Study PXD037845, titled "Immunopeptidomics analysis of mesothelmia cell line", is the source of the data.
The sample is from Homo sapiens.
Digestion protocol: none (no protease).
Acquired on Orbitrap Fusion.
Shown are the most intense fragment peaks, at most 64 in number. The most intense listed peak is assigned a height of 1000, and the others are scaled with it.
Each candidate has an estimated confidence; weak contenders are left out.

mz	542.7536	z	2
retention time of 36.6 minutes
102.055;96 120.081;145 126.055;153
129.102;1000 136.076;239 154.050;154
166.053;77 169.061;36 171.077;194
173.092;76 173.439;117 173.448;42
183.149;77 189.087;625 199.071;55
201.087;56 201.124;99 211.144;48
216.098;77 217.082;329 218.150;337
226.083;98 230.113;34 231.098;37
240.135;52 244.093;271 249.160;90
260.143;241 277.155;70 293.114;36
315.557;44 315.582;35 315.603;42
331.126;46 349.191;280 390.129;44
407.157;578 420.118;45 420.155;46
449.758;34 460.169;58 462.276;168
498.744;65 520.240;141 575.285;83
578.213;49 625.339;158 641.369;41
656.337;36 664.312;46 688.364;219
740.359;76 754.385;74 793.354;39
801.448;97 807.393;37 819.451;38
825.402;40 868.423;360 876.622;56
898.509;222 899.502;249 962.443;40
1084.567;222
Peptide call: SENEYIMKA
Match confidence: secure, 99%
Elemental formula: C46H73N11O17S
Precursor mass error: +1.8 ppm
Bond coverage: 6 of 8
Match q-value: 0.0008
Protein match: Exportin-2 (CSE1L, P55060)
Position in protein: 567-575
Species: Homo sapiens
Measured neutral mass: 1083.493 Da
Residues the ladder does not order: S1-E2, K8-A9
Peak assignments:
ion	m/z
a2	189.087
int. NEY	407.157
y7	868.423
y2	218.150
b2	217.082
y3	349.191
imm(Y)	136.076
y4	462.276
y5	625.339
int. NEYI	520.240
y2-NH3	201.124
imm(E)	102.055
y6	754.385
b4	460.169
b2-H2O	199.071
b3	331.126